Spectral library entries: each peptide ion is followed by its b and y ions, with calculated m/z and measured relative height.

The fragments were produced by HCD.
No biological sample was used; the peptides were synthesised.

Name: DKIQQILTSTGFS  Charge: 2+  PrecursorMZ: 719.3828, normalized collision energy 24
106.050 4 y1
244.129 14 b2
253.118 72 y2
310.140 22 y3
357.213 12 b3
411.187 34 y4
420.253 5 b7^2
470.777 8 b8^2
485.272 30 b4
498.219 50 y5
564.817 2 b10^2
593.327 28 b11^2
599.267 73 y6
613.330 27 b5
666.862 47 b12^2
712.351 71 y7
726.414 100 b6
825.435 15 y8
839.499 98 b7
940.546 56 b8
953.494 13 y9
1027.578 26 b9
1081.552 6 y10
1128.626 26 b10
1185.647 87 b11
1194.636 2 y11

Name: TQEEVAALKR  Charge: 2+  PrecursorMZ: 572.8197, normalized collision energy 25
175.119 11 y1
230.114 82 b2
303.214 7 y2
359.156 21 b3
416.298 8 y3
458.267 17 y8^2
487.335 17 y4
488.199 16 b4
522.296 16 y9^2
558.372 48 y5
587.267 7 b5
657.441 29 y6
658.304 3 b6
729.341 3 b7
786.483 33 y7
842.425 3 b8
915.526 100 y8

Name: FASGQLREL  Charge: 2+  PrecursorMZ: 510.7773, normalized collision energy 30
132.102 2 y1
219.113 41 b2
306.145 4 b3
329.698 1 y5^2
358.208 1 y6^2
401.725 3 y7^2
417.246 10 y3
437.243 1 y8^2
445.230 2 b8^2
530.330 16 y4
658.388 7 y5
715.410 23 y6
760.410 2 b7
802.442 100 y7
873.479 24 y8
889.453 1 b8